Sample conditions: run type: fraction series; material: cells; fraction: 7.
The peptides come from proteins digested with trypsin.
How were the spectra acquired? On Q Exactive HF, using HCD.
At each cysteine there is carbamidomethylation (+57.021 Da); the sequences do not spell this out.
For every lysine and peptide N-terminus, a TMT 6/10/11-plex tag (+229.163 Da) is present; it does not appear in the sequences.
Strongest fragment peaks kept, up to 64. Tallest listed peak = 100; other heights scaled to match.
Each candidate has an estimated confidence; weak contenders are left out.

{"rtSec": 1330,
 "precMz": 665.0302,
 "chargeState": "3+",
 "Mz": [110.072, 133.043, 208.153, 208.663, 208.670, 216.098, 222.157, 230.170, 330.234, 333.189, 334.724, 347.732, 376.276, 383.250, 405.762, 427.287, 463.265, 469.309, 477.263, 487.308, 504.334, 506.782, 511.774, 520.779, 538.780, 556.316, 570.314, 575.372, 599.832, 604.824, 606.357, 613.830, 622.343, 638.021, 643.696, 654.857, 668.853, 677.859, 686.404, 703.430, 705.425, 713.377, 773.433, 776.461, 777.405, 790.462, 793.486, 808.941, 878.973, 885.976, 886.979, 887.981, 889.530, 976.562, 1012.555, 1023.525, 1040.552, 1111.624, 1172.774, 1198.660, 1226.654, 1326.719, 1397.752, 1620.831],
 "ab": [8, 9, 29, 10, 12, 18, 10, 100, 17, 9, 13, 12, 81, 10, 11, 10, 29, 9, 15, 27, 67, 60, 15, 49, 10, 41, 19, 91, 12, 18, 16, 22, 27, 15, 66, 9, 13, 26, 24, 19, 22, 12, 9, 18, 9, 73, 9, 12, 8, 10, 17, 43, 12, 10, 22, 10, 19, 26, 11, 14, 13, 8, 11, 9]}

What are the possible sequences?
{"M(+15.99)RPGVACSVSQAQK": "99%"}

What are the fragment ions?
376.276 -> y1, 504.334 -> y2, 575.372 -> y3, 703.430 -> y4, 790.462 -> y5, 889.530 -> y6, 976.562 -> y7, 808.941 -> y13++, 487.308 -> y2-NH3, 686.404 -> y4-NH3, 773.433 -> y5-NH3, 469.309 -> b2-CH4SO, 793.486 -> b6-CH4SO, 1040.552 -> b8-CH4SO, 1226.654 -> b10-CH4SO, 643.696 -> prec-CH4SO+++, 133.043 -> Imm-C(cam), 230.170 -> tag ion

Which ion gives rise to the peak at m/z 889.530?
That peak, m/z 889.530, is y6: the last 6 residues (VSQAQK), charge 1+.

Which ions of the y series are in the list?
y1, y2, y3, y4, y5, y6, y7 and y13.